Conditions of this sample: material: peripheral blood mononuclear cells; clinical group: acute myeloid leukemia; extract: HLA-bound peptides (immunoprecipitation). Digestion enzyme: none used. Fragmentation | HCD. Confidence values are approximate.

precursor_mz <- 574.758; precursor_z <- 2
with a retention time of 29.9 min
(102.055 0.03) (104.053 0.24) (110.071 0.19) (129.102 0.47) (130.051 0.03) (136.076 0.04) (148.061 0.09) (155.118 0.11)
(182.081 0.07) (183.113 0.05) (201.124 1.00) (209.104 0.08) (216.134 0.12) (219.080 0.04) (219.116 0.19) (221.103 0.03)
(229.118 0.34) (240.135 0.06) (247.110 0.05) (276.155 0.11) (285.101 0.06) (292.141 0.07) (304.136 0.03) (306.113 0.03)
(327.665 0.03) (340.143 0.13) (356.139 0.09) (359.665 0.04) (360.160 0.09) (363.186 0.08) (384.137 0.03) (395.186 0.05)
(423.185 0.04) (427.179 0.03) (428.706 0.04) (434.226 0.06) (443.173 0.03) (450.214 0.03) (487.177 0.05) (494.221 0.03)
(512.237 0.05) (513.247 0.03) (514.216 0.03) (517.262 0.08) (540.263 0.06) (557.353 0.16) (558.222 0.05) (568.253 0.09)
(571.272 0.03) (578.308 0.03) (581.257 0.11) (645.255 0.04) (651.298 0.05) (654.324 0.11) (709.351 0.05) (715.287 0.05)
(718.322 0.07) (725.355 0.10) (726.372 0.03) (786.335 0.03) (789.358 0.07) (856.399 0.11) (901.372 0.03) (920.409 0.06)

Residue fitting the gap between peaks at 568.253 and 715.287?
The separation is 147.034, consistent with methionine (M) with oxidation at residue mass 147.035.

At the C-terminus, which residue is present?
Glutamate, E.

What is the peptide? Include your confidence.
  DLMAHM(+15.99)ASKE (confidence 0.99)

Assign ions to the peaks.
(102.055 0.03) [imm E] (104.053 0.24) [imm M] (110.071 0.19) [imm H] (129.102 0.47) [none] (130.051 0.03) [y1-H2O] (136.076 0.04) [none] (148.061 0.09) [y1] (155.118 0.11) [none]
(182.081 0.07) [none] (183.113 0.05) [none] (201.124 1.00) [a2] (209.104 0.08) [int. AH] (216.134 0.12) [int. SK] (219.080 0.04) [int. M(+15.99)A] (219.116 0.19) [none] (221.103 0.03) [none]
(229.118 0.34) [b2] (240.135 0.06) [none] (247.110 0.05) [none] (276.155 0.11) [y2] (285.101 0.06) [int. HM(+15.99)] (292.141 0.07) [none] (304.136 0.03) [none] (306.113 0.03) [int. M(+15.99)AS]
(327.665 0.03) [y6-CH4SO^2] (340.143 0.13) [int. MAH] (356.139 0.09) [int. AHM(+15.99)] (359.665 0.04) [y6^2] (360.160 0.09) [b3] (363.186 0.08) [y3] (384.137 0.03) [none] (395.186 0.05) [y7^2]
(423.185 0.04) [none] (427.179 0.03) [int. AHM(+15.99)A] (428.706 0.04) [none] (434.226 0.06) [y4] (443.173 0.03) [int. HM(+15.99)AS] (450.214 0.03) [none] (487.177 0.05) [int. MAHM(+15.99)] (494.221 0.03) [none]
(512.237 0.05) [none] (513.247 0.03) [none] (514.216 0.03) [none] (517.262 0.08) [y5-CH4SO] (540.263 0.06) [a5] (557.353 0.16) [none] (558.222 0.05) [none] (568.253 0.09) [b5]
(571.272 0.03) [none] (578.308 0.03) [none] (581.257 0.11) [y5] (645.255 0.04) [none] (651.298 0.05) [b6-CH4SO] (654.324 0.11) [y6-CH4SO] (709.351 0.05) [none] (715.287 0.05) [b6]
(718.322 0.07) [y6] (725.355 0.10) [y7-CH4SO] (726.372 0.03) [none] (786.335 0.03) [b7] (789.358 0.07) [y7] (856.399 0.11) [y8-CH4SO] (901.372 0.03) [none] (920.409 0.06) [y8]

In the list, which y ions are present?
y1, y2, y3, y4, y5, y6, y7 and y8.